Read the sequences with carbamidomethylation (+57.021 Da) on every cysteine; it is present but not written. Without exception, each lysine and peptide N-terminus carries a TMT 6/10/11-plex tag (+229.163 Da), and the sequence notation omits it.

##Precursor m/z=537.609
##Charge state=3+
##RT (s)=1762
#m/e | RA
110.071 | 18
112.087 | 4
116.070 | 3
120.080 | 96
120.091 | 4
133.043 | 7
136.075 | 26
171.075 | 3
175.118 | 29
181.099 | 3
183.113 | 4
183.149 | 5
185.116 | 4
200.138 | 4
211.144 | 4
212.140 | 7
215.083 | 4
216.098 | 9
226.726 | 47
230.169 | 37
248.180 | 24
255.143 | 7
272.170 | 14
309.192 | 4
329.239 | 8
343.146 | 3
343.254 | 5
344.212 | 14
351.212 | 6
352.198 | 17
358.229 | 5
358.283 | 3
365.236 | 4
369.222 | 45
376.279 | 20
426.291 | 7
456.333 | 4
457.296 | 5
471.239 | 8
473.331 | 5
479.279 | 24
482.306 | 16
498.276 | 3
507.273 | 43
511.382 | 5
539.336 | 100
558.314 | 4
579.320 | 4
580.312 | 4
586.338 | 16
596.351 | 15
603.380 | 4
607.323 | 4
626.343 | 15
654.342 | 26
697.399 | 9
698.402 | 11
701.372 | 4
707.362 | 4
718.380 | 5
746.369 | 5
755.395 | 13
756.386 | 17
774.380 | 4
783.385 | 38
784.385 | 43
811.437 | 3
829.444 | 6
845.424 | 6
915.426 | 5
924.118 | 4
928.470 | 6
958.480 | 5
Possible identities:
1. GGYFEMTNLPPR, probability 0.65
2. GGYFEMTNIPPR, probability 0.35
I/L variants: identical fragment masses.
Measured neutral mass: 1609.805 Da
Matched peaks for the first candidate: 120.080 (immonium F) | 369.222 (y3) | 507.273 (b3) | 783.385 (b5) | 230.169 (intact tag) | 175.118 (y1) | 136.075 (immonium Y) | 654.342 (b4) | 479.279 (a3) | 352.198 (y3-NH3) | 482.306 (y4) | 626.343 (a4) | 596.351 (y5) | 272.170 (y2) | 344.212 (b2) | 755.395 (a5) | 697.399 (y6) | 216.098 (internal TN) | 255.143 (y2-NH3) | 351.212 (y3-H2O) | 183.149 (internal LP-CO) | 211.144 (internal LP) | 579.320 (y5-NH3) | 185.116 (y3^2) | 112.087 (immonium R-NH3)

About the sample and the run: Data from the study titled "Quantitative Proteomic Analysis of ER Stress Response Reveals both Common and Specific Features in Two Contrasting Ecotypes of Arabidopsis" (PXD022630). Sample source (organism): Arabidopsis thaliana. The sample: material: whole seedlings. The sample was digested using trypsin. Run on Q Exactive, fragmented with HCD.